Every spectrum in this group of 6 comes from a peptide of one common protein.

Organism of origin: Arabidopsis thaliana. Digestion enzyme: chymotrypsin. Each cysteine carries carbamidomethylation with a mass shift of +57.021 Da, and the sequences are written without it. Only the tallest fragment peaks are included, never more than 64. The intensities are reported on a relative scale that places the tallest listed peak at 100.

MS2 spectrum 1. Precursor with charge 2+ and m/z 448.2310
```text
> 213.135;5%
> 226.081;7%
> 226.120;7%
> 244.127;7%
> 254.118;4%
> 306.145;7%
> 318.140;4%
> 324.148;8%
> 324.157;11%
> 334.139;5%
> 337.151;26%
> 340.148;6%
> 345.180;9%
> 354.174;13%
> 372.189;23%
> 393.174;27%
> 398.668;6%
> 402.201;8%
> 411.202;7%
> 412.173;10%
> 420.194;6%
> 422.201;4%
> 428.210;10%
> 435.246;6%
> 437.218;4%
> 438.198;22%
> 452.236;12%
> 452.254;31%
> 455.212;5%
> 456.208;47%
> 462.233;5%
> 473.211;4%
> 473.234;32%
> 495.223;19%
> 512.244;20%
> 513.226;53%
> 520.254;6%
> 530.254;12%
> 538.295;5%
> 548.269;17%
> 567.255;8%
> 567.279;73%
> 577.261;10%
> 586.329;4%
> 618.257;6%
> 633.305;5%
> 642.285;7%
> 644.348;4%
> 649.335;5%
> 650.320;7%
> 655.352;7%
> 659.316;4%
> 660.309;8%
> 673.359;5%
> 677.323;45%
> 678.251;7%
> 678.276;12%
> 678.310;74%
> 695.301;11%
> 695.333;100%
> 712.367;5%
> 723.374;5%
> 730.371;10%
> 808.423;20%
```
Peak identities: y3 324.16, y4 452.25, y5 567.28, y6 695.33, y7 808.42, b6 673.36, b7 730.37, y3-H2O 306.15, y6-H2O 677.32, y6-NH3 678.31, b6-H2O 655.35, b7-H2O 712.37, internal DKT 345.18, internal QDK 372.19, internal DKTG 402.20, internal QDKT 473.23
Top candidate: SLQDKTGF (99%)

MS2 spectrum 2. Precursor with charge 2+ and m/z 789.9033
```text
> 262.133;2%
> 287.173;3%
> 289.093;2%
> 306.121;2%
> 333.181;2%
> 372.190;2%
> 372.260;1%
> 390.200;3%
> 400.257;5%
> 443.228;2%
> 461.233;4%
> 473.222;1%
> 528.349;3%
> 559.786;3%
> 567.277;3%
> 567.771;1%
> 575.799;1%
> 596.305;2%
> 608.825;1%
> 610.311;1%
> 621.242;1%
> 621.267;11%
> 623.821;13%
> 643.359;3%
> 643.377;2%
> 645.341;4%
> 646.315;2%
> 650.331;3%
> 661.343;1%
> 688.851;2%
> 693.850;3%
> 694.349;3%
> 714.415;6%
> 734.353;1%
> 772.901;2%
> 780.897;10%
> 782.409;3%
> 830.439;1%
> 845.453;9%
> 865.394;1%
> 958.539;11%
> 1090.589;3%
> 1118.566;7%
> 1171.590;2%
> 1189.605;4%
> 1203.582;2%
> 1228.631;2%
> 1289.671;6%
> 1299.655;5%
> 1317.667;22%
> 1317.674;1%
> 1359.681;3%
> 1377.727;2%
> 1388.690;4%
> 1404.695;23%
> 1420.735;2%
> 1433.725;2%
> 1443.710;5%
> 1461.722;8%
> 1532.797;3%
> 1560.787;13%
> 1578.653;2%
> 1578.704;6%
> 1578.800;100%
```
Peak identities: y4 333.18, y5 390.20, y6 461.23, y7 621.27, y8 734.35, y9 865.39, y14 1420.74, b3 287.17, b4 400.26, b5 528.35, b6 643.38, b7 714.42, b8 845.45, b9 958.54, b10 1118.57, b10(2+) 559.79, b11 1189.61, b12(2+) 623.82, b13 1317.67, b14 1404.70, b15 1461.72, y5-H2O 372.19, y6-H2O 443.23, b11-H2O 1171.59, b12-H2O 1228.63, b13-H2O 1299.66, b13-H2O(2+) 650.33, b14-H2O(2+) 693.85, b14-NH3(2+) 694.35, b15-H2O 1443.71, a4 372.26, a13 1289.67, a15 1433.73, parent-H2O(2+) 780.90, parent 1578.80
Top candidate: GTKIKDAMICAGASGV (99%)

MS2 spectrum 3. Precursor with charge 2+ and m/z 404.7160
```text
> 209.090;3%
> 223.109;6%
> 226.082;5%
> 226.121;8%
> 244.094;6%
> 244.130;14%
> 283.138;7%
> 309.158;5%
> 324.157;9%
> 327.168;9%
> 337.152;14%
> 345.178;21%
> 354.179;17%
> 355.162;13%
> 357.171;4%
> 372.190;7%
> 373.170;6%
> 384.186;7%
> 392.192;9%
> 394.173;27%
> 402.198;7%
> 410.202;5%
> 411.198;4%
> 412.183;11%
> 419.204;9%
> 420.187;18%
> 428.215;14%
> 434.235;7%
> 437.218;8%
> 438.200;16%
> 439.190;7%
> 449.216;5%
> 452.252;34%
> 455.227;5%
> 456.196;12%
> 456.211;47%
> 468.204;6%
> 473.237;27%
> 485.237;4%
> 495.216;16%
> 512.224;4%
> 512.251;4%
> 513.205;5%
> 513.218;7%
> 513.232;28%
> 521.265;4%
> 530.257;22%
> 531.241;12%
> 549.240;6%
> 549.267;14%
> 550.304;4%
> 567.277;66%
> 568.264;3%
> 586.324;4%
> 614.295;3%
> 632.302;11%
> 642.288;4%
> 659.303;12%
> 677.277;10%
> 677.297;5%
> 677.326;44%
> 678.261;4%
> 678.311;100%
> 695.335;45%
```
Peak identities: y2 223.11, y3 324.16, y4 452.25, y5 567.28, y6 695.34, b3 357.17, b5 586.32, y4-H2O 434.24, y5-H2O 549.27, y6-H2O 677.33, y6-NH3 678.31, internal DKT-H2O 327.17, internal DKT 345.18, internal QDK 372.19, internal DKTG 402.20, internal QDKT 473.24
Top candidate: LQDKTGF (99%)

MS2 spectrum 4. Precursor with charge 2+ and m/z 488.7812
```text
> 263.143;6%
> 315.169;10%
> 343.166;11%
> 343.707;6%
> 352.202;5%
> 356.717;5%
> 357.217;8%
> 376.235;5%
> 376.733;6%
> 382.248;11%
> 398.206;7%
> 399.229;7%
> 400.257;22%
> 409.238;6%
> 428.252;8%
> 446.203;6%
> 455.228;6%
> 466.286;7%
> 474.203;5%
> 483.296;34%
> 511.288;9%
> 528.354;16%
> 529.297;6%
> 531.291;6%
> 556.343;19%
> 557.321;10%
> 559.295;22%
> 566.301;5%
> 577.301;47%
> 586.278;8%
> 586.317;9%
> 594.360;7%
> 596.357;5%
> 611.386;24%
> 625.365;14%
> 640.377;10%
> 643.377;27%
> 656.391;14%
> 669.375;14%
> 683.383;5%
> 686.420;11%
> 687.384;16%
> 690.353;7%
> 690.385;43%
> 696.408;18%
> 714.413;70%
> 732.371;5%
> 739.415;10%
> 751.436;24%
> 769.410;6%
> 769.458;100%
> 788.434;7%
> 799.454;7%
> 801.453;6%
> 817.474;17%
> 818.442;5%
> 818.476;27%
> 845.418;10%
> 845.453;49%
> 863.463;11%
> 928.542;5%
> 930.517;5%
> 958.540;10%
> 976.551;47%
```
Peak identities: y2 263.14, y5 577.30, y6 690.39, y7 818.48, b4 400.26, b5 528.35, b6 643.38, b7 714.41, b8 845.45, y5-H2O 559.30, y7-NH3 801.45, b4-H2O 382.25, b6-H2O 625.37, b7-H2O 696.41, a7 686.42, parent 976.55, internal IKDA 428.25, internal KDAM 446.20
Top candidate: GTKIKDAMI (99%)

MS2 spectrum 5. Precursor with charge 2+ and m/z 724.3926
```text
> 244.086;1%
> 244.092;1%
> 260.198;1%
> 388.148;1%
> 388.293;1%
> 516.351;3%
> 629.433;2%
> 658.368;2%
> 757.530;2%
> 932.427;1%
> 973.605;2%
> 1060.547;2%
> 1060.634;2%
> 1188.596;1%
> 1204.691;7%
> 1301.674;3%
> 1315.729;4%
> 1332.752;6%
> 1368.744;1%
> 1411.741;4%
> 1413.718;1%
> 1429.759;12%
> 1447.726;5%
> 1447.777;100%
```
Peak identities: y2 260.20, y3 388.29, y4 516.35, y5 629.43, y6 757.53, y8 973.61, y9 1060.63, y11 1204.69, y12 1332.75, b2 244.09, b4 388.15, b9 932.43, b11 1188.60, b12 1301.67, y12-NH3 1315.73, y12-NH3(2+) 658.37, parent 1447.78
Top candidate: DQGSSSEKIQKLK (99%)

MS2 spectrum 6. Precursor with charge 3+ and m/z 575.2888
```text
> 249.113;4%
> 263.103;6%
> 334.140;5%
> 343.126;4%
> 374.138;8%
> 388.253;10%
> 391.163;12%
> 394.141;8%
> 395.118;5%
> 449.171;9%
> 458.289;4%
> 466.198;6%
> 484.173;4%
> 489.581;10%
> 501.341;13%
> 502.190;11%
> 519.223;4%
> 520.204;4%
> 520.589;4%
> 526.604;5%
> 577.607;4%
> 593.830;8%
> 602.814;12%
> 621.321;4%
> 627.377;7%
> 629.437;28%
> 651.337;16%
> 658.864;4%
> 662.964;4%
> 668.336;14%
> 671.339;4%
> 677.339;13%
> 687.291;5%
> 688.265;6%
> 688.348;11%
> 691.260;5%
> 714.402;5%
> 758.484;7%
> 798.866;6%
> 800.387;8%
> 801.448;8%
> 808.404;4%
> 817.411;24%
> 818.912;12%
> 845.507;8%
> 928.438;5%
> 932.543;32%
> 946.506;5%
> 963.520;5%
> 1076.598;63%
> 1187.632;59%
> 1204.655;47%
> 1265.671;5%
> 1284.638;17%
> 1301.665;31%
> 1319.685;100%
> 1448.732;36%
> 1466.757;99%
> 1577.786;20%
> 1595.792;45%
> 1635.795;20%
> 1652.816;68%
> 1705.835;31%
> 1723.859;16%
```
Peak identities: y3 388.25, y4 501.34, y5 629.44, y6 758.48, y7 845.51, y8 932.54, y10 1076.60, y11 1204.66, y12 1319.69, y13 1466.76, y14 1595.79, y15 1652.82, b5 520.20, y11-NH3 1187.63, y11-H2O(2+) 593.83, y12-H2O 1301.67, y12-H2O(2+) 651.34, y13-H2O 1448.73, y14-H2O 1577.79, y15-NH3 1635.80, b5-H2O 502.19, b7-NH3 688.27, parent 1723.86, internal FD 263.10, internal GEF 334.14, internal FDQ 391.16, internal GEFD 449.17
Top candidate: AGEFDQGSSSEKIQKL (99%)

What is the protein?
Chymotrypsinogen A (P00766, Bos taurus).

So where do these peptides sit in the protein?
SLQDKTGF (32-39), LQDKTGF (33-39), AGEFDQGSSSEKIQKL (68-83), DQGSSSEKIQKLK (72-84), GTKIKDAMI (173-181), GTKIKDAMICAGASGV (173-188).

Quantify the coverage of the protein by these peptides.
Of the 245 residues in the protein, the peptides cover 41, or 17%.